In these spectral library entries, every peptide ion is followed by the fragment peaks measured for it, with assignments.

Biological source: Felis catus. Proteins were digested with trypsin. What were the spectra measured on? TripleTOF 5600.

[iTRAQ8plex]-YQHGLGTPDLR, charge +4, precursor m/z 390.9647
110.069 22 <immonium H>
130.068 7
136.075 14 <immonium Y>
143.112 7
145.104 8
149.022 100
149.038 6
153.107 16
157.095 8
158.074 6
158.087 15
159.087 7
160.090 13
161.109 7
162.094 27
167.030 9
175.118 17 <y1>
188.150 15
201.123 8
201.179 11
203.188 6
205.190 8
219.194 11
288.201 33 <y2>
288.216 13
303.201 6
305.214 7
306.134 4
323.220 8
338.172 4
338.223 4
403.227 12 <y3>
431.260 4
440.254 5
440.288 7 <a1>
445.271 4
451.306 4
468.270 15 <b1>
468.290 9
485.306 5
500.289 6 <y4>
501.253 7
502.343 3
531.258 4
568.343 12 <a2>
596.319 21
596.353 10
598.328 2
607.370 3
619.324 3
623.402 3
669.343 3
733.387 2
733.394 8 <b3>
790.413 19 <b4>
790.441 2
810.449 3 <y8-H2O>
876.525 4
Probability: 99%

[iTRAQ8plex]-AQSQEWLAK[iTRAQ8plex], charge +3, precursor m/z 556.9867
130.064 24
132.080 12
139.086 6
141.092 5
143.104 13
145.099 9
145.109 6
147.109 7
149.117 5
153.108 4
159.091 100 <immonium W>
170.060 4
187.086 7
198.087 5 <int(QS-H2O)>
201.183 29
203.184 16
205.190 15
215.122 4
216.097 8 <int(QS)>
219.194 25
221.192 10
223.200 10
233.130 5
241.083 4
255.149 6
272.174 7
287.169 4
298.120 5
304.171 7
304.228 7
305.210 17 <whole tag>
348.252 5 <a1>
376.249 67 <b1>
393.273 7
451.314 54 <y1>
476.306 9 <a2>
504.286 18
504.310 47 <b2>
522.356 79 <y2>
563.349 4 <a3>
573.326 12 <b3-H2O>
591.344 20 <b3>
608.372 5
635.432 15 <y3>
635.452 13
691.407 5 <a4>
701.377 9
701.399 6 <b4-H2O>
719.399 32 <b4>
720.387 4
720.412 4
820.422 8
820.448 11 <a5>
821.506 7 <y4>
821.533 5
831.423 5 <b5-NH3>
848.436 4
848.444 97 <b5>
849.408 5
905.444 4
905.473 4
990.527 4
1006.554 4
1034.540 9 <b6>
Probability: 99%